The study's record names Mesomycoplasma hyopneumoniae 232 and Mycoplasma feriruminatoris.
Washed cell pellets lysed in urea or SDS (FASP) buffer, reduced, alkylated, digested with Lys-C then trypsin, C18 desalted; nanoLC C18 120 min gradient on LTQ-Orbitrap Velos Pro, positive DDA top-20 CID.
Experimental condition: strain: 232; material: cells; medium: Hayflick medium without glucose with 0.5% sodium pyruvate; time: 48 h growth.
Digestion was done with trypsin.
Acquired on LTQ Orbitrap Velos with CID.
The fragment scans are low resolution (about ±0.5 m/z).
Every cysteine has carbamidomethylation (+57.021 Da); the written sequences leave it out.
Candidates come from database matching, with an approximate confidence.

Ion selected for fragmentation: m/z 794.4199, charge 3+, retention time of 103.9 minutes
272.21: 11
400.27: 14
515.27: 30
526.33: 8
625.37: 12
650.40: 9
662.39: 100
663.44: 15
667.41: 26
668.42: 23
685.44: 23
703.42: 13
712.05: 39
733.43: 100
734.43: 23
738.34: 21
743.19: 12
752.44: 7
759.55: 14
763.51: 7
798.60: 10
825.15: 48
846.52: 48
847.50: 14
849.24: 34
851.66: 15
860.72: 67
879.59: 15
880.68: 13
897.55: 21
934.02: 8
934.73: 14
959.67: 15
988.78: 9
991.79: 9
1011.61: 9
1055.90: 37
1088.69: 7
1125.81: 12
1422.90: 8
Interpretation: ETINNILVNNPAEILAFDQPR, 99%
Modified residues: none | Calculated mass: 2380.2387 Da | Error: -0.3 ppm | Bond coverage: 12 of 20 | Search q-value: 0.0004 | From protein: Phosphotriesterase-related protein (mhp389, Q600R5) | Location: 310-330 | Taxon: Mesomycoplasma hyopneumoniae | Order not fixed by the main ion series: E1-I6, N10-A12, P20-R21
Fragment assignments:
272.21 → y2
400.27 → y3
515.27 → y4
662.39 → y5
733.43 → y6
846.52 → y7
959.67 → y8
1088.69 → y9
743.19 → y13^2
849.24 → y15^2
685.44 → b6
798.60 → b7
897.55 → b8
1011.61 → b9
1422.90 → b13
712.05 → b13^2
825.15 → b15^2
860.72 → b16^2
934.02 → b17^2
991.79 → b18^2
1055.90 → b19^2
667.41 → b6-H2O
879.59 → b8-H2O
759.55 → b14-H2O^2
851.66 → b16-H2O^2
663.44 → y5+i
734.43 → y6+i
847.50 → y7+i